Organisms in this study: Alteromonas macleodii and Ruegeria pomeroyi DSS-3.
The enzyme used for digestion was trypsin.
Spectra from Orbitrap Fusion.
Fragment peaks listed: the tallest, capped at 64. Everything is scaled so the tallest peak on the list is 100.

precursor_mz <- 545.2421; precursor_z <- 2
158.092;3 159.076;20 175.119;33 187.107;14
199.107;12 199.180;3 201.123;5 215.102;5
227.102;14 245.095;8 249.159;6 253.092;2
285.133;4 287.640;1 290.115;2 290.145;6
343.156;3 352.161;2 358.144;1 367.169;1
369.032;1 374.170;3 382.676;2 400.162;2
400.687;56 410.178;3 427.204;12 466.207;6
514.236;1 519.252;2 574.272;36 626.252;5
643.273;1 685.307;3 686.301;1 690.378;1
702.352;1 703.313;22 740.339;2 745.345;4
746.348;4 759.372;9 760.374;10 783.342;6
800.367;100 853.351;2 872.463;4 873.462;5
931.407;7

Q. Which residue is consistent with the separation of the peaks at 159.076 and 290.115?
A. Gap 131.039: methionine (M), residue mass 131.040.

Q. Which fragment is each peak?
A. 175.119 -> y(1)+ +R | 290.145 -> y(2)+ +D | 427.204 -> y(3)+ +H | 574.272 -> y(4)+ +F | 287.640 -> y(4)++ | 703.313 -> y(5)+ +E | 352.161 -> y(5)++ | 800.367 -> y(6)+ +P | 400.687 -> y(6)++ | 931.407 -> y(7)+ +M | 466.207 -> y(7)++ | 159.076 -> b(2)+ +SA | 290.115 -> b(3)+ +M | 158.092 -> y(1)-NH3+ | 410.178 -> y(3)-NH3+ | 685.307 -> y(5)-H2O+ | 343.156 -> y(5)-H2O++ | 783.342 -> y(6)-NH3+ | 199.107 -> internal PE-CO | 227.102 -> internal PE | 253.092 -> internal HD | 285.133 -> internal FH | 358.144 -> internal MPE | 374.170 -> internal PEF | 400.162 -> internal FHD | 626.252 -> internal PEFHD

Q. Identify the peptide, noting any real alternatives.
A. SAMPEFHDR (high, 99%)

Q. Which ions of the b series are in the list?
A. b2 and b3.

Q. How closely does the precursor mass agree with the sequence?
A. Calculated m/z: 545.2427; error: -1.2 ppm.

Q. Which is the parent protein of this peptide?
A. Fructose-1,6-bisphosphatase (glpX, A0A850LJY3, Ruegeria pomeroyi), residues 2 to 10.